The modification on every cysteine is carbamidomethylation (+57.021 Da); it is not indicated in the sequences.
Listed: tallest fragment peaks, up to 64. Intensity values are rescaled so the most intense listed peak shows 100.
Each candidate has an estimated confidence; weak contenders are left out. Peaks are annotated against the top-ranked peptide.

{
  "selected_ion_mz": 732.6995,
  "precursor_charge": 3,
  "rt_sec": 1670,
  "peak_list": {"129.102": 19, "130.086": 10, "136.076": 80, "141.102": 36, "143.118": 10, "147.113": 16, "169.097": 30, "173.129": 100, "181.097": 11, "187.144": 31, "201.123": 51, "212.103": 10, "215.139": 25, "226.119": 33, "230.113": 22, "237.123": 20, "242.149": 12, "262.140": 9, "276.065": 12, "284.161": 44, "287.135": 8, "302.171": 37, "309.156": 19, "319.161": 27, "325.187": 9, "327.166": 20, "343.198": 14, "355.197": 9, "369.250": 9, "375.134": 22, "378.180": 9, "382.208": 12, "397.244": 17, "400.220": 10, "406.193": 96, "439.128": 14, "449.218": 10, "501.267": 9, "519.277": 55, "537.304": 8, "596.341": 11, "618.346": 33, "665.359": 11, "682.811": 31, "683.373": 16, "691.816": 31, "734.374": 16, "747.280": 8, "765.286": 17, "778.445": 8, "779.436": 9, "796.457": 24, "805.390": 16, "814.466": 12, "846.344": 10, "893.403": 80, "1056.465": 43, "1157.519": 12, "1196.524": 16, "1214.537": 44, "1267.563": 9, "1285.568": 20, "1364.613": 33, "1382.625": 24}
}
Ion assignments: y1+ +K = 147.113, y2+ +D = 262.140, y3+ +G = 319.161, y4+ +S = 406.193, y5+ +I = 519.277, y6+ +V = 618.346, y8+ +CD = 893.403, y9+ +Y = 1056.465, y10+ +T = 1157.519, y11+ +G = 1214.537, y12+ +A = 1285.568, y13+ +P = 1382.625, y13++ = 691.816, b2+ +SL = 201.123, b3+ +T = 302.171, b8+ = 814.466, y1-H2O+ = 129.102, y1-NH3+ = 130.086, y5-H2O+ = 501.267, y11-H2O+ = 1196.524, y12-H2O+ = 1267.563, y13-H2O+ = 1364.613, y13-H2O++ = 682.811, b3-H2O+ = 284.161, b4-H2O+ = 397.244, b7-H2O+ = 683.373, b8-H2O+ = 796.457, a2+ = 173.129, internal-PA-CO = 141.102, internal-PA = 169.097, internal-LT-CO = 187.144, internal-QT-H2O = 212.103, internal-LT = 215.139, internal-PAG = 226.119, internal-QT = 230.113, internal-LQ = 242.149, internal-CD = 276.065, internal-QTG = 287.135, internal-TLQ-H2O = 325.187, internal-PAGT = 327.166, internal-TLQ = 343.198, internal-CDV = 375.134, internal-LQTG = 400.220, internal-YCD = 439.128, imm(Y) = 136.076
Ranking: {"SLTLQTGLPAGTYCDVISGDK": 0.99}
Chemical formula: C94H154N24O34S; Theoretical neutral mass: 2195.0780 Da; Precursor error: -0.6 ppm; Matched intensity: 85%; Bonds covered: 14 of 20; Peptide ends: one end was not made by the enzyme; Residues whose order the peaks leave open: S1-L2, L4-L8, C14-D15

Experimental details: The biological material was derived from Homo sapiens. The study asks whether elexacaftor/tezacaftor/ivacaftor (ETI) modulator therapy shifts the cystic fibrosis sputum proteome toward health. Sputum from people with cystic fibrosis was sampled before and after starting ETI and compared with sputum from healthy volunteers and with repeat samples from patients not eligible for ETI, using label-free proteomics. Experimental condition: material: sputum. Protease: trypsin. Tandem mass spectra were obtained on Q Exactive HF.